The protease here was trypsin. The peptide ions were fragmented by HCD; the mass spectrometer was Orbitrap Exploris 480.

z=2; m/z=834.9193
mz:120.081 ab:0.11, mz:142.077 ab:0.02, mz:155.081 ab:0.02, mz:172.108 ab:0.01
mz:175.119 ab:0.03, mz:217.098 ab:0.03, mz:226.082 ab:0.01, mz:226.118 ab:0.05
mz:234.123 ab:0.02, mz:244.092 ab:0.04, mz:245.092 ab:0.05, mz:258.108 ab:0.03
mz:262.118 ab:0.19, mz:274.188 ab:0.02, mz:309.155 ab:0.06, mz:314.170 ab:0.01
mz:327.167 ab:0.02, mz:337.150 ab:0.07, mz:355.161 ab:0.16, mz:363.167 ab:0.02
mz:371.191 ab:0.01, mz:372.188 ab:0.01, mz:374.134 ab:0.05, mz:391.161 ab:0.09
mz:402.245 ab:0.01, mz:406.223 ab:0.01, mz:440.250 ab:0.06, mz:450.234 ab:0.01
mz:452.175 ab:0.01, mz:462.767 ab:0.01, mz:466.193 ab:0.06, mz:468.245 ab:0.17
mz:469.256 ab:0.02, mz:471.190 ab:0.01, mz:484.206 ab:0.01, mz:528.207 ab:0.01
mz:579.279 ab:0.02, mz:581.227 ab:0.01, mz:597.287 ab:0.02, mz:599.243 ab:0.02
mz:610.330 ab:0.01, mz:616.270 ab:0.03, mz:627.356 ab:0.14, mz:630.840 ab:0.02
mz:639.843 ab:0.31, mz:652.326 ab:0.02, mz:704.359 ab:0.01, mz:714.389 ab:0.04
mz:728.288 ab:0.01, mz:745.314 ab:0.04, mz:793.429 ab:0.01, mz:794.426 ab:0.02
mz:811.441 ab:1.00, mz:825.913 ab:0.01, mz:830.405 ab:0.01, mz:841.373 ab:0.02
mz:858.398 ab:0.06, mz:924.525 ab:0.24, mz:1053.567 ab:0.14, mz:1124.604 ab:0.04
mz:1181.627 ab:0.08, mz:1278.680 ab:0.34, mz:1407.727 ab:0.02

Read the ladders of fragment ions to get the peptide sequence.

The precursor m/z of 834.9193 at charge 2+ translates to a neutral mass of 1667.824 Da.

The y series is read from the C-terminus and starts from water plus a proton (19.018):
y1 175.119: +156.101 = R
y2 274.188: +99.069 = V
y3 402.245: +128.057 = Q
y? 627.356: +225.111 = a mass that would fit P + Q
y? 714.389: +87.033 = S
y? 811.441: +97.052 = P
y? 924.525: +113.084 = L/I
y? 1053.567: +129.042 = E
y? 1124.604: +71.037 = A
y? 1181.627: +57.023 = G
y? 1278.680: +97.053 = P
y? 1407.727: +129.047 = E
MH+ minus the last y ion: 261.10 = a mass that would fit F + N

The b-ion series, read from the N-terminus, with a start of 1.007 (one proton):
b2 262.118: +261.111 = a mass that would fit F + N
b3 391.161: +129.043 = E
b? 616.270: +225.109 = a mass that would fit P + Q
b? 745.314: +129.044 = E
b? 858.398: +113.084 = L/I

Putting the steps together: [261.111]EPGAELPS[225.111]QVR. This is not a full sequence. I and L are not distinguished.

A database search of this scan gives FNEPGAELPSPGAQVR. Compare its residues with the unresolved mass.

- FN: calculated 261.111, observed 261.111
- PGA: calculated 225.111, observed 225.111
The peptide's calculated mass is 1667.827 Da.

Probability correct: 0.98
Assignments: 175.119 is y1; 274.188 is y2; 402.245 is y3; 627.356 is y6; 714.389 is y7; 811.441 is y8; 406.223 is y8++; 924.525 is y9; 462.767 is y9++; 1053.567 is y10; 1124.604 is y11; 1181.627 is y12; 1278.680 is y13; 639.843 is y13++; 1407.727 is y14; 704.359 is y14++; 262.118 is b2; 391.161 is b3; 616.270 is b6; 745.314 is b7; 858.398 is b8; 610.330 is y6-NH3; 793.429 is y8-H2O; 630.840 is y13-H2O++; 245.092 is b2-NH3; 374.134 is b3-NH3; 471.190 is b4-NH3; 528.207 is b5-NH3; 599.243 is b6-NH3; 728.288 is b7-NH3; 841.373 is b8-NH3; 234.123 is a2; 363.167 is a3; 830.405 is a8; 825.913 is p-H2O++; 155.081 is internal PG; 226.082 is internal NE-H2O; 226.118 is internal PGA; 244.092 is internal NE; 258.108 is internal GAE; 314.170 is internal AEL; 355.161 is internal EPGA; 371.191 is internal GAEL; 468.245 is internal PGAEL; 120.081 is imm. F